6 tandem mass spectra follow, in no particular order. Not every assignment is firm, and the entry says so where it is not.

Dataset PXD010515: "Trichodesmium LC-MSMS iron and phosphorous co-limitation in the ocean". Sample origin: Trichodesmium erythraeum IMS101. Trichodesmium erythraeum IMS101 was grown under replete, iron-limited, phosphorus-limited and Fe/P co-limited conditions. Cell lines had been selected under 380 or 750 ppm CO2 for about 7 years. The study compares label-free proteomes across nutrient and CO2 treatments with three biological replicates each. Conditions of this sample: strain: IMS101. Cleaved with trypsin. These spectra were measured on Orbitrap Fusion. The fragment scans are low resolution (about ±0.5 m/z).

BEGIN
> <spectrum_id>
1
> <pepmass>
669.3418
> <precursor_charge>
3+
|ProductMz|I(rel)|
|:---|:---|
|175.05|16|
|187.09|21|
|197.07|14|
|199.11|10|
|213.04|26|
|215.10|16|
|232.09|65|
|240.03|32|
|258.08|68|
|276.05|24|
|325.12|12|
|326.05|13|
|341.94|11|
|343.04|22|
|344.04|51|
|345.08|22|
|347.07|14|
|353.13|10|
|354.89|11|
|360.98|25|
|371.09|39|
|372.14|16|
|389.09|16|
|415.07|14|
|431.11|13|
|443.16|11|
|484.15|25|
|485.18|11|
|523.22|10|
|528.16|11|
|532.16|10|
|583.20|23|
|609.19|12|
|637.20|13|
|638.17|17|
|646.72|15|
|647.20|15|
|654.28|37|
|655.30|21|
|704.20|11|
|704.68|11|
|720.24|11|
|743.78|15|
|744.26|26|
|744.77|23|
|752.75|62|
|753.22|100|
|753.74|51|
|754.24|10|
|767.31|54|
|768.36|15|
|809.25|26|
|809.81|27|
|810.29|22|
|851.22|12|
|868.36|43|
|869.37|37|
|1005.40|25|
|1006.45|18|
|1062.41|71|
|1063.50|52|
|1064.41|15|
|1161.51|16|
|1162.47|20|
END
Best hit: not identified

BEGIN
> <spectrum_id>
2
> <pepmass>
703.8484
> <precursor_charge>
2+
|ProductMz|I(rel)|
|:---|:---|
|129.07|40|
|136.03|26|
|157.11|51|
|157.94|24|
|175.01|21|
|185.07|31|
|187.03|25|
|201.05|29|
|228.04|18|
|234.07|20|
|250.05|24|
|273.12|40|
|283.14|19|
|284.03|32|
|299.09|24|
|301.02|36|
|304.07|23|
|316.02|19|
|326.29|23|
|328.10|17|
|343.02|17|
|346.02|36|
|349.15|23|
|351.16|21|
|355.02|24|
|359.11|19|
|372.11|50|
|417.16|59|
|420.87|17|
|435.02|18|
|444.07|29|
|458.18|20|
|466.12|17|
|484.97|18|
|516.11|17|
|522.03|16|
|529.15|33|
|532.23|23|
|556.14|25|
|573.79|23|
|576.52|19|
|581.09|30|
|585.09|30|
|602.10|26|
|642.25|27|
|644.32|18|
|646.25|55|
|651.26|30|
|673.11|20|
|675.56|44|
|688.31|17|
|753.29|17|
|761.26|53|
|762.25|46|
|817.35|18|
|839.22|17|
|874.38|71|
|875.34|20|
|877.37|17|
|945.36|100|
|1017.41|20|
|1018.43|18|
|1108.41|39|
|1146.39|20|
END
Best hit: unknown

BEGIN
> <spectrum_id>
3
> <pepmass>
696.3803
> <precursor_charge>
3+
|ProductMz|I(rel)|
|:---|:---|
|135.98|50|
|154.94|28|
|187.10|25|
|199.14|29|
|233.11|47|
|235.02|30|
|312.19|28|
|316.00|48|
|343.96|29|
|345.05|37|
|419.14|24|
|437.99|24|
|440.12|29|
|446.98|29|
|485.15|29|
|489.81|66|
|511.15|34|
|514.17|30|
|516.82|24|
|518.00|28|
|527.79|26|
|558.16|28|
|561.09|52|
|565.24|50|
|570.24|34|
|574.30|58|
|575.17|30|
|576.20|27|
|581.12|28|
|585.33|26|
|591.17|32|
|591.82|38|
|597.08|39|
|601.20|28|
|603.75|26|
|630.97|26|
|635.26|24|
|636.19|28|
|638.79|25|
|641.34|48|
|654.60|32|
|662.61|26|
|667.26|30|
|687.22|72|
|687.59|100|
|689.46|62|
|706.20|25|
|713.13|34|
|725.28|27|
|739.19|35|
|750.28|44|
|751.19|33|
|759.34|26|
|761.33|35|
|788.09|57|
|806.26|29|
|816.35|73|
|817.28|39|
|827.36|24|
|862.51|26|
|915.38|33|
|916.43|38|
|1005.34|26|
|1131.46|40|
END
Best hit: unknown

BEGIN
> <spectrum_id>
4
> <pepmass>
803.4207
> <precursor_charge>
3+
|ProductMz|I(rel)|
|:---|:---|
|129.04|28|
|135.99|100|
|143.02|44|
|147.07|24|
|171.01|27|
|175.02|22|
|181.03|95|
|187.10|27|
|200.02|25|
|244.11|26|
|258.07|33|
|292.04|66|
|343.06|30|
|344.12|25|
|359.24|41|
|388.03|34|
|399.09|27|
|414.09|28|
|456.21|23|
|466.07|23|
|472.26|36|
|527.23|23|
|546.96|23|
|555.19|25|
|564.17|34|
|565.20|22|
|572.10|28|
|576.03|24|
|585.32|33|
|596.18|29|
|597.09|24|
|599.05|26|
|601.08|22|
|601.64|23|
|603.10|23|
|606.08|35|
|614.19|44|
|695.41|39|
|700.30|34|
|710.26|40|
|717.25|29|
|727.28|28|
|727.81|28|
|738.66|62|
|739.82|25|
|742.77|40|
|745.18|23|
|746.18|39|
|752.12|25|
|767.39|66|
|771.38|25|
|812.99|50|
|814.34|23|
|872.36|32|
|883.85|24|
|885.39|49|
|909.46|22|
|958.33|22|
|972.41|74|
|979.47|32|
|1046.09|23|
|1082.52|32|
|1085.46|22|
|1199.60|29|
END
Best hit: YQWSSTINTQNLSANDIILVK
Confidence: confident, 99%
Theoretical neutral mass: 2407.2383 Da; Species: Trichodesmium erythraeum
Peak identities: 147.07: y1; 359.24: y3; 472.26: y4; 585.32: y5; 700.30: y6; 814.34: y7; 885.39: y8; 972.41: y9; 1085.46: y10; 1199.60: y11; 292.04: b2; 1082.52: b19^2; 129.04: y1-H2O; 596.18: b10-H2O^2; 135.99: imm Y

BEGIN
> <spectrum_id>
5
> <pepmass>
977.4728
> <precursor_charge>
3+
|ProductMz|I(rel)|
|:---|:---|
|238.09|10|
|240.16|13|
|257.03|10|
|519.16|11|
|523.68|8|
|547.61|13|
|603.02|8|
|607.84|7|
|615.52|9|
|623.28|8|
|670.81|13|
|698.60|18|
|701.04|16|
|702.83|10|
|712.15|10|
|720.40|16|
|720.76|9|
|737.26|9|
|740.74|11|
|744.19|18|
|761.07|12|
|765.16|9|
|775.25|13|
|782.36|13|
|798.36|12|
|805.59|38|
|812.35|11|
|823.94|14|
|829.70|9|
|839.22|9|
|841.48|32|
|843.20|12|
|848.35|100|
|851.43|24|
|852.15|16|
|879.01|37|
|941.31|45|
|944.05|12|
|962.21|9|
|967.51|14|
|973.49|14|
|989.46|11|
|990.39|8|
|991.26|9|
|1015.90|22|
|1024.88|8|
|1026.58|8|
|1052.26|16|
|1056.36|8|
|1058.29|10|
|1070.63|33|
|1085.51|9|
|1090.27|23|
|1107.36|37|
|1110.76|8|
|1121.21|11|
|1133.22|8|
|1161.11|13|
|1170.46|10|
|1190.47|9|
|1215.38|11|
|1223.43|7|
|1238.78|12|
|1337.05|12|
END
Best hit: not identified

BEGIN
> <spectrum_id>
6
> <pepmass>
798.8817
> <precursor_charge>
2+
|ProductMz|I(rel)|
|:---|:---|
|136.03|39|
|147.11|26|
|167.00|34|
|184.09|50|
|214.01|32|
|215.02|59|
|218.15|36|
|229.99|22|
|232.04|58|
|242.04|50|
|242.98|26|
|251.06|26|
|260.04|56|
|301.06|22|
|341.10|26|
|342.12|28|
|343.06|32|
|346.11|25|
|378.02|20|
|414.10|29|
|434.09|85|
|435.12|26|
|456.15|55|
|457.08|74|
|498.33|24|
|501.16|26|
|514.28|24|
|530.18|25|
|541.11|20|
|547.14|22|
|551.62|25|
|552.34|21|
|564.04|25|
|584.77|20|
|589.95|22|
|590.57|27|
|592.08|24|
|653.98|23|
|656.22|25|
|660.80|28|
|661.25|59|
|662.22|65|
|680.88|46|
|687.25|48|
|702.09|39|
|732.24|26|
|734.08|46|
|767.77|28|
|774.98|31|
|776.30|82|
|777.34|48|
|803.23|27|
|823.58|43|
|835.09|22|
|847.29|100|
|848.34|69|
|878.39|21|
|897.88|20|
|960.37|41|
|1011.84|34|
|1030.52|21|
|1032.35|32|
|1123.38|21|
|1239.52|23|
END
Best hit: unknown